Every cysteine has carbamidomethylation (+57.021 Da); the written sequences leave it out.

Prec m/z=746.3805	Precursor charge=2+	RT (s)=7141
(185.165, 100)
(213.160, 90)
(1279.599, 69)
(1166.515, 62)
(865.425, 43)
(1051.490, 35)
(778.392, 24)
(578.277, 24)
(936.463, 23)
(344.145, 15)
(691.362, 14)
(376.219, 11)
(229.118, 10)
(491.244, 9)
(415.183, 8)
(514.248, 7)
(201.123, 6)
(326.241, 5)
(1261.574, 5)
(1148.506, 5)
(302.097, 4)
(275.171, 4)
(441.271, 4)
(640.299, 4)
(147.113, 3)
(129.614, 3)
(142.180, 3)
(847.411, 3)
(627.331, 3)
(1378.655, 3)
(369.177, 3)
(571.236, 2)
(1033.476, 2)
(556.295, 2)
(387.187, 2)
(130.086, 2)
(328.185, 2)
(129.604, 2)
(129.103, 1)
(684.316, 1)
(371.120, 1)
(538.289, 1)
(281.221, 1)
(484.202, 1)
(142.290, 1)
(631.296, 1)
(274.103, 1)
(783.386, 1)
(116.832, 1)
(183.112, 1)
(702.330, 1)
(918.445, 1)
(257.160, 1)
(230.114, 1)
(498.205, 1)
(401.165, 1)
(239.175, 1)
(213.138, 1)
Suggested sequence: LVIDDASSLSDTQK 99%
Mods: none
Cleavages seen: 13 of 13
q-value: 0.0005
Neutral mass: 1490.746 Da
Cleavage: one end was not made by the enzyme
Order taken from the database: none
Explained peaks:
185.165 a2
213.160 b2
1279.599 y12
1166.515 y11
865.425 y8
1051.490 y10
778.392 y7
578.277 y5
936.463 y9
344.145 IDD internal
691.362 y6
376.219 y3
229.118 ID internal
491.244 y4
415.183 IDDA internal
201.123 SL internal
326.241 b3
1148.506 y11-H2O
302.097 DDA internal
275.171 y2
441.271 b4
640.299 y12^2
147.113 y1
847.411 y8-H2O
627.331 b6
1378.655 y13
1033.476 y10-H2O
556.295 b5
130.086 y1-NH3
328.185 VID internal
129.103 y1-H2O
538.289 b5-H2O
631.296 y12-H2O^2
274.103 DAS internal
783.386 b8-H2O
183.112 SL-H2O internal
918.445 y9-H2O
257.160 y2-H2O
230.114 TQ internal

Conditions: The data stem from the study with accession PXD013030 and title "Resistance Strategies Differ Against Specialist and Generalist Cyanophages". Conditions of this sample: organism: Synechococcus; treatment: cyanophage infection. The peptides come from proteins digested with trypsin. The spectra come from Q Exactive, and fragmentation was by HCD.